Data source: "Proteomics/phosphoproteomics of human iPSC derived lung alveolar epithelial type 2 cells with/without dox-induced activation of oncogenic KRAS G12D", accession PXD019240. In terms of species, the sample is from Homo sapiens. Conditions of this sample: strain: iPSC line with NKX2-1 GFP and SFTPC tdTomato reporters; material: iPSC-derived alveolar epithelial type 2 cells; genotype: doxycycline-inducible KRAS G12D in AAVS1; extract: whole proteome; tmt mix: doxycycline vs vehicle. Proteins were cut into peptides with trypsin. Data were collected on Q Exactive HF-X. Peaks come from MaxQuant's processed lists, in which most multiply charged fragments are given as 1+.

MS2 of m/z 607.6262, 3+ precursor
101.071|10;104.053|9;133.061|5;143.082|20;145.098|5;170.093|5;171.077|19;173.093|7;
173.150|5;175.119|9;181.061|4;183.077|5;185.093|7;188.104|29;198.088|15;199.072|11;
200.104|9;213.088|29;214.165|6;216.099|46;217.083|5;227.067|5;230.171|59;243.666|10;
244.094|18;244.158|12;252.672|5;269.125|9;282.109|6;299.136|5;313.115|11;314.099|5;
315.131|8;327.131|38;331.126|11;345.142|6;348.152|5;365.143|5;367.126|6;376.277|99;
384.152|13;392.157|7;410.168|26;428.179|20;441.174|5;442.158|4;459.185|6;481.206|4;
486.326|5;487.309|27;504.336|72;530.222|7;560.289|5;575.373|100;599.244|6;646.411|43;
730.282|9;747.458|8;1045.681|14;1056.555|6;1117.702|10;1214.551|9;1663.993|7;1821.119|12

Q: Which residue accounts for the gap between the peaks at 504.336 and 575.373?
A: The step is 71.037; alanine (A) has residue mass 71.037 and matches it.

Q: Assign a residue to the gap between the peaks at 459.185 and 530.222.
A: The residue matching the gap of 71.037 is alanine (A), residue mass 71.037.

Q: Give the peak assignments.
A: y1 = 376.28, y2 = 504.34, y2++ = 252.67, y3 = 575.37, y4 = 646.41, y5 = 747.46, b2 = 216.10, b3 = 331.13, b4 = 459.19, b5 = 530.22, y2-H2O = 486.33, y2-NH3 = 487.31, y2-NH3++ = 244.16, y8-NH3 = 1056.56, b2-H2O = 198.09, b2-NH3 = 199.07, b3-H2O = 313.12, b3-NH3 = 314.10, b4-H2O = 441.17, b4-NH3 = 442.16, b6-H2O = 599.24, b7-H2O = 730.28, a2 = 188.10, internal-AA = 143.08, internal-TA-CO = 145.10, internal-TA = 173.09, internal-PD-CO = 185.09, internal-QA = 200.10, internal-PD = 213.09, internal-TD = 217.08, internal-DQ = 244.09, internal-DQA = 315.13, internal-PDN = 327.13, internal-TDQ = 345.14, internal-PDNT = 428.18, imm(Q) = 101.07, imm(M) = 104.05, tag ion = 230.17

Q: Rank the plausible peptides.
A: NTDQASMPDNTAAQK(+229.16) (very high)

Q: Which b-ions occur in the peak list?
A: b2, b3, b4 and b5.

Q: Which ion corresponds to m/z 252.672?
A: Peak m/z 252.672 -> y2++: the last 2 residues (QK), charge 2+.

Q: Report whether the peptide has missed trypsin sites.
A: There are none.